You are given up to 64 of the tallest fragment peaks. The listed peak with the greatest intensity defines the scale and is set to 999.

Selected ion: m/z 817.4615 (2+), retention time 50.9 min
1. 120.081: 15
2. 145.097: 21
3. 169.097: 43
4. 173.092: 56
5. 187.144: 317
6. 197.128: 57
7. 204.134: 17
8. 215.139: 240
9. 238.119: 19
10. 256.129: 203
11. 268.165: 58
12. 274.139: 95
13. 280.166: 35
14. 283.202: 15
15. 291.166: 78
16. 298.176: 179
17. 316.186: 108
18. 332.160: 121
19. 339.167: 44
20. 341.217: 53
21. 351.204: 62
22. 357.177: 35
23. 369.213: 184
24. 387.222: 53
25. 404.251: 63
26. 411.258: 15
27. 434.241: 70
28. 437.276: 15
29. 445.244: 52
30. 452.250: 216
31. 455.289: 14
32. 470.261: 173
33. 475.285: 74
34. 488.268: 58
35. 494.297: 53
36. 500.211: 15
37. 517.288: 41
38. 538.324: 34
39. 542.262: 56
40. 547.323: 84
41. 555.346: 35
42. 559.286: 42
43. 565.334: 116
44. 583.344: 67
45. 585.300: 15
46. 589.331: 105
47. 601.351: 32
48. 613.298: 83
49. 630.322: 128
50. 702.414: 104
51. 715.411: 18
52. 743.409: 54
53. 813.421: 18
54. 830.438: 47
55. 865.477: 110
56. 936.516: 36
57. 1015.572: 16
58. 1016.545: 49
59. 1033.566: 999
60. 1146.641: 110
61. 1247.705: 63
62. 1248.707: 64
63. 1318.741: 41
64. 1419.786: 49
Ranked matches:
1) TLTATLPAYLNALSGK (confidence 99%)
Calculated mass: 1632.9087 Da | Precursor mass error: -0.1 ppm | Cleavages seen: 13 of 15 | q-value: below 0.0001 | Neutral mass: 1632.908 Da | Residues the ladder does not order: T1-L2, G15-K16
Explained peaks: int. TA-CO at 145.097, int. PA at 169.097, int. TA at 173.092, a2+ at 187.144, b2-H2O+ at 197.128, y2+ at 204.134, b2+ at 215.139, y3-NH3+ at 274.139, y3+ at 291.166, b3-H2O+ at 298.176, b3+ at 316.186, int. PAY at 332.160, b4-H2O+ at 369.213, b4+ at 387.222, y4+ at 404.251, int. LPAY at 445.244, b5-H2O+ at 470.261, y5+ at 475.285, b5+ at 488.268, y10++ at 517.288, int. PAYLN at 559.286, b6-H2O+ at 583.344, y6+ at 589.331, b6+ at 601.351, int. PAYLNA at 630.322, y7+ at 702.414, y8+ at 865.477, y9+ at 936.516, y10-NH3+ at 1016.545, y10+ at 1033.566, y11+ at 1146.641, y12+ at 1247.705, y12+ iso1 at 1248.707, y13+ at 1318.741, y14+ at 1419.786

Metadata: This one is from Salmonella enterica subsp. enterica serovar Cerro. Streptavidin bead pull-down with biotinylated DNA probes, SDS-PAGE, in-gel trypsin digestion, Strata X desalting, nano-LC C18 (44 min gradient), Q Exactive HCD MS/MS, Mascot search. Sample details: strain: Cerro 87; material: cell lysate pull-down; medium: LB; treatment: PT-modified DNA probe B12 pull-down. Cleavage enzyme: trypsin. The mass spectrometer used for acquisition was Q Exactive.